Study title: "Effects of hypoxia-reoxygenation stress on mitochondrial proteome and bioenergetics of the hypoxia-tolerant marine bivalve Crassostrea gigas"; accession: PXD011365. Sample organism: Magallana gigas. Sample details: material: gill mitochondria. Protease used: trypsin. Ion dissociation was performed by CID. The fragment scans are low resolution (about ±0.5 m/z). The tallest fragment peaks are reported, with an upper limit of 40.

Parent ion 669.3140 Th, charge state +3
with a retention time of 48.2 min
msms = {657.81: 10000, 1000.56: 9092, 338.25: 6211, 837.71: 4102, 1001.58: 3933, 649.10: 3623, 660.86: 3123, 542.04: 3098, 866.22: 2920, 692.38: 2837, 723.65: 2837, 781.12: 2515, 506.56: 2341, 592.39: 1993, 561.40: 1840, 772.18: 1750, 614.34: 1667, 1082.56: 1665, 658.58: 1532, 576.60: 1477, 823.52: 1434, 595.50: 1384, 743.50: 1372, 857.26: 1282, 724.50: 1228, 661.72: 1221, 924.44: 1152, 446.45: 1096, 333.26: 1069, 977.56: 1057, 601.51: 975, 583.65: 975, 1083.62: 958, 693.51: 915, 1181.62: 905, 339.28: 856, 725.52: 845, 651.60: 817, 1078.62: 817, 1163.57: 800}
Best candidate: GEGRPEVSQAATMMDIGTR
Match probability: 90%
Other candidates: none close
Modified residues: none | Formula: C80H136N26O30S2 | Theoretical neutral mass: 2004.9357 Da | Precursor error: -7.7 ppm | Share of listed intensity explained: 52% | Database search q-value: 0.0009
Identified fragments: 333.26 (y3), 446.45 (y4), 561.40 (y5), 692.38 (y6), 823.52 (y7), 924.44 (y8), 506.56 (b10 2+), 1082.56 (b11), 542.04 (b11 2+), 592.39 (b12 2+), 657.81 (b13 2+), 723.65 (b14 2+), 781.12 (b15 2+), 837.71 (b16 2+), 866.22 (b17 2+), 649.10 (b13-H2O 2+), 693.51 (y6 isotope), 1083.62 (b11 isotope)